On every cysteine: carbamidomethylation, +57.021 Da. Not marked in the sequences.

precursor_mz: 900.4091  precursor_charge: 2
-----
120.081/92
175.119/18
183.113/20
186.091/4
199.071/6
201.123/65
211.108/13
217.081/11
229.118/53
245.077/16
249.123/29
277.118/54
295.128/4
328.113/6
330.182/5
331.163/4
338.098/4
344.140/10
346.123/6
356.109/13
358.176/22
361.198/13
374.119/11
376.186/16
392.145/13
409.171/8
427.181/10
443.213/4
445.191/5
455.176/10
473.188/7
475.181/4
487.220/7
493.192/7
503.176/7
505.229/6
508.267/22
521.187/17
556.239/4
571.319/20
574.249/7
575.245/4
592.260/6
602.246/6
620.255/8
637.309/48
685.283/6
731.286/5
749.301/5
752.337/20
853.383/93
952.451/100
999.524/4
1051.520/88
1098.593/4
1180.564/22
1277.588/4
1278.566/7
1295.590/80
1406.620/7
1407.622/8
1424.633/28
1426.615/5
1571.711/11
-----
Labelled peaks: 175.119 -> y1 +R | 361.198 -> y2 +W | 508.267 -> y3 +F | 637.309 -> y4 +E | 752.337 -> y5 +D | 853.383 -> y6 +T | 952.451 -> y7 +V | 1051.520 -> y8 +V | 1180.564 -> y9 +E | 1295.590 -> y10 +N(deam) | 1424.633 -> y11 +E | 1571.711 -> y12 +F | 229.118 -> b2 +EV | 376.186 -> b3 +F | 505.229 -> b4 +E | 620.255 -> b5 +N(deam) | 749.301 -> b6 +E | 1277.588 -> y10-18 | 1278.566 -> y10-17 | 1406.620 -> y11-18 | 211.108 -> b2-18 | 358.176 -> b3-18 | 487.220 -> b4-18 | 602.246 -> b5-18 | 731.286 -> b6-18 | 201.123 -> a2 | 592.260 -> a5 | 199.071 -> int(TD-18) | 217.081 -> int(TD) | 245.077 -> int(EN(deam)) | 249.123 -> int(FE-28) | 277.118 -> int(FE) | 328.113 -> int(TDE-18) | 346.123 -> int(TDE) | 356.109 -> int(EN(deam)E-18) | 374.119 -> int(EN(deam)E) | 392.145 -> int(FEN(deam)) | 443.213 -> int(N(deam)EVV) | 445.191 -> int(VTDE) | 473.188 -> int(EN(deam)EV) | 493.192 -> int(TDEF) | 521.187 -> int(FEN(deam)E) | 120.081 -> F immonium | 1407.622 -> y11-18 13C
ID: EVFEN(deam)EVVTDEFWR
ID confidence: confident
Mods: deamidation on N5; Elemental formula: C82H114N18O28; Calculated monoisotopic mass: 1798.8050 Da; Mass error: -0.7 ppm; Explained intensity: 88%; Taxon: Homo sapiens

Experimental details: The analysed material came from Homo sapiens. Protease: trypsin. The method of fragmentation was HCD.